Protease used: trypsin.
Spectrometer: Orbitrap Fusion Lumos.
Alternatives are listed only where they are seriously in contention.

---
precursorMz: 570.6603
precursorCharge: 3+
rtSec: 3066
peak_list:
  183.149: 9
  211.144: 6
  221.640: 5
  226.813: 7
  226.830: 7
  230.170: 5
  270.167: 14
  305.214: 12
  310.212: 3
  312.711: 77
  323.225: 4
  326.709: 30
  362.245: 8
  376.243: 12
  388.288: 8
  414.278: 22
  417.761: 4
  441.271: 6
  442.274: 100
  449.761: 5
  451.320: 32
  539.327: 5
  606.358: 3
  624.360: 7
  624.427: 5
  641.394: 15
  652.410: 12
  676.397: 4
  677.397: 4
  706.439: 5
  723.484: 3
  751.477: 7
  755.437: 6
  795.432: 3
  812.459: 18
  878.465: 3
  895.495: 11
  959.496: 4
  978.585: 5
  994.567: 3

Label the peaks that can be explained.
b1 = 442.274, y1 = 451.320, b3 2+ = 326.709, a1 = 414.278, y4 = 812.459, y2 = 641.394, b2 2+ = 270.167, b3 = 652.410, b4 2+ = 376.243, cleaved tag = 305.214, y5-CH4SO = 895.495, internal PL-CO = 183.149, b4 = 751.477, internal PL = 211.144, y3 = 755.437, b2 = 539.327, b5 2+ = 449.761, b1 2+ = 221.640, y5 = 959.496, y4-NH3 = 795.432, internal PLV = 310.212, y6-CH4SO = 994.567, a4 = 723.484

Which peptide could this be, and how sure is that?
(tmtpro)-HPLVM(ox)GNW(kyn)K(tmtpro)
Probability correct: 0.90

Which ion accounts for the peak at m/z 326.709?
The annotation at m/z 326.709 is b3 2+, which stands for the first 3 residues (HPL), charge 2+.